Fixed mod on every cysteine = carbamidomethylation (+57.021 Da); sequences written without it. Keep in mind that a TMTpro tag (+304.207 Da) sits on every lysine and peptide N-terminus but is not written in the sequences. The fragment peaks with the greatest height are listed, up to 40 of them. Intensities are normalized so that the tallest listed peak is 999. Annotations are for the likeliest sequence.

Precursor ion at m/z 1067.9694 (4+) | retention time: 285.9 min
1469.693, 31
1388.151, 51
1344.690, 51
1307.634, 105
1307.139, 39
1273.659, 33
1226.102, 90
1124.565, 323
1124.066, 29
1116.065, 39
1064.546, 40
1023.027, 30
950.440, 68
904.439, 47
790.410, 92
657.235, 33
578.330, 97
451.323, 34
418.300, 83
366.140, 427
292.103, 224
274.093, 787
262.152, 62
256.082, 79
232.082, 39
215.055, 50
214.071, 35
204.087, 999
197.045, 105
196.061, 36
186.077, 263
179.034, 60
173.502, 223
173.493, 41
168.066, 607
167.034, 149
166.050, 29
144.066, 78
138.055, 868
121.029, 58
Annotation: 262.152 = y2 +SR, 418.300 = b1 +L, 578.330 = b2 +C, 790.410 = b4 +PD, 950.440 = b5 +C, 1273.659 = b8 +PLL, 1344.690 = b9 +A, 138.055 = oxonium HexNAc fragment, 144.066 = oxonium HexNAc fragment, 168.066 = oxonium HexNAc-2H2O, 186.077 = oxonium HexNAc-H2O, 204.087 = oxonium HexNAc, 366.140 = oxonium HexHexNAc, 1023.027 = Y0²⁺, 1124.565 = Y1²⁺, 1226.102 = Y2²⁺, 1307.139 = Y3²⁺, 1388.151 = Y4²⁺, 1307.634 = Y3²⁺ iso1
Possible peptides:
* LCPDCPLLAPLNDSR carrying about 2223 Da of N-glycan of unsettled composition, taking the precursor as the M+1 isotope peak	fairly high
Neutral mass: 4267.848 Da

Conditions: Organism: Mus musculus. Enzymatic digestion was performed using trypsin. Fragmentation was carried out by HCD, with Orbitrap Fusion as the instrument.